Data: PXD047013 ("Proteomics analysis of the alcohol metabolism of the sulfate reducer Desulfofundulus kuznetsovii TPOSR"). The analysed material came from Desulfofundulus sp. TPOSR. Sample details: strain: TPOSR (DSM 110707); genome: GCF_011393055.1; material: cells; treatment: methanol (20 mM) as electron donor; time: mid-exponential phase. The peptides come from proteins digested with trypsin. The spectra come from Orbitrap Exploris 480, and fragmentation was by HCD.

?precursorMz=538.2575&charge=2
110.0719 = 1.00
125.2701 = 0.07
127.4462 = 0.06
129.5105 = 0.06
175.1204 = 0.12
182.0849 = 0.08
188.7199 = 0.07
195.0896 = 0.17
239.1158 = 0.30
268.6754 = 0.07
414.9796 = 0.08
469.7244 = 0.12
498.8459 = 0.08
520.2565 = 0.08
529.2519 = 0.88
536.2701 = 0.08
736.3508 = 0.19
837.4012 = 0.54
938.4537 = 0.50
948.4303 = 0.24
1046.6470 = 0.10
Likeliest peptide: HTTAESHHR (confidence 99%)
PTMs: none; Calculated monoisotopic mass: 1074.4955 Da; Share of listed intensity explained: 77%; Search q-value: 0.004; Cleavage: one end was not made by the enzyme; Residues whose order the peaks leave open: A4-E5, S6-H8
Interpreted peaks: y1 (175.1204) | y4 (536.2701) | y6 (736.3508) | y7 (837.4012) | y8 (938.4537) | y8²⁺ (469.7244) | b2 (239.1158) | parent-H2O²⁺ (529.2519) | Imm-H (110.0719)